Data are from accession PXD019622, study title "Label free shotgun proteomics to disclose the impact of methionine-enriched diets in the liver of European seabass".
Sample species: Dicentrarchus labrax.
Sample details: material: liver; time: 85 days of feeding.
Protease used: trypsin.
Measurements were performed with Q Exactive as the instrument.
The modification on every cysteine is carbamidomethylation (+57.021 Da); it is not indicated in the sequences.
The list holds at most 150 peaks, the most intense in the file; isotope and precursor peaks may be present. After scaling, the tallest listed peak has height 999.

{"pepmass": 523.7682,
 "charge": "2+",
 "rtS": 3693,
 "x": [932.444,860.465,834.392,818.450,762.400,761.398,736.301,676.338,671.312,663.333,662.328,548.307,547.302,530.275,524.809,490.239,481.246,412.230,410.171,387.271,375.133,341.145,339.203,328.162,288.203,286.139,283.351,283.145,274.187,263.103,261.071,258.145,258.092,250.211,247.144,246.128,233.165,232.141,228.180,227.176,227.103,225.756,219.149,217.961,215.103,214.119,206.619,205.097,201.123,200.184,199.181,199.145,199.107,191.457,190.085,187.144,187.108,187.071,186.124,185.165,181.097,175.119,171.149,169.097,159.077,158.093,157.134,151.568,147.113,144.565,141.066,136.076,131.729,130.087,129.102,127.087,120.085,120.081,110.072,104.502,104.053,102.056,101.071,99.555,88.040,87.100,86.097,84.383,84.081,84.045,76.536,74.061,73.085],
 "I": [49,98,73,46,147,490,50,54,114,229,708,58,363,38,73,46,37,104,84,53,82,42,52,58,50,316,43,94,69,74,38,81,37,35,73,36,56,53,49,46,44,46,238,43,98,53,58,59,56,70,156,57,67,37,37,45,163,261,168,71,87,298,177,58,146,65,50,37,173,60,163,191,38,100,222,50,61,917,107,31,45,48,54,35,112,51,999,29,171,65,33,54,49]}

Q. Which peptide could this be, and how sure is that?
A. ADVVDCIVR (prob. 99%)

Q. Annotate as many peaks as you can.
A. 86.097 -> imm L/I, 87.100 -> imm L/I isotope, 88.040 -> imm D, 158.093 -> y1-NH3, 159.077 -> a2, 175.119 -> y1, 187.071 -> b2, 258.145 -> a3, 274.187 -> y2, 286.139 -> b3, 375.133 -> internal VDC, 387.271 -> y3, 530.275 -> y4-NH3, 547.302 -> y4, 548.307 -> y4 isotope, 662.328 -> y5, 663.333 -> y5 isotope, 761.398 -> y6, 762.400 -> y6 isotope, 860.465 -> y7

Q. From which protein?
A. Staphylococcal nuclease domain-containing protein (snd1, A0A8C4P0P1), residues 934 to 942.

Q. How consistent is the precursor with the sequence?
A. Taking 523.7686 as the calculated m/z, the error equals -0.7 ppm.